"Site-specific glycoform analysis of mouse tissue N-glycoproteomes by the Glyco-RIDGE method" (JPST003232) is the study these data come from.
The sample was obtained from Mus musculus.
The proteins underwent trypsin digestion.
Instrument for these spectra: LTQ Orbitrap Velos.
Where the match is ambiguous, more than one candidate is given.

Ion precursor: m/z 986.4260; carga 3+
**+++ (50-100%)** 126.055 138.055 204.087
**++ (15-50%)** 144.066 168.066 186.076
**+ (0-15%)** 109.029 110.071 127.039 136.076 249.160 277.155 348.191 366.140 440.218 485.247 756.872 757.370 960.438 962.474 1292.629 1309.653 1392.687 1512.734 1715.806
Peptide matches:
  YLYLASNHSNK with an N-glycan of about 1648 Da, composition not settled (confidence 90%)
Interpreted peaks: 204.087 (ox HexNAc), 138.055 (ox HexNAc fragment), 186.076 (ox HexNAc-H2O), 168.066 (ox HexNAc-2H2O), 144.066 (ox HexNAc fragment), 1512.734 (Y1), 1309.653 (Y0), 110.071 (immonium H), 277.155 (b(2)), 366.140 (ox HexHexNAc), 249.160 (a(2)), 136.076 (immonium Y), 485.247 (y(4)), 757.370 (Y1++ M+1), 756.872 (Y1++), 440.218 (b(3)), 962.474 (b(8)), 1715.806 (Y2), 348.191 (y(3))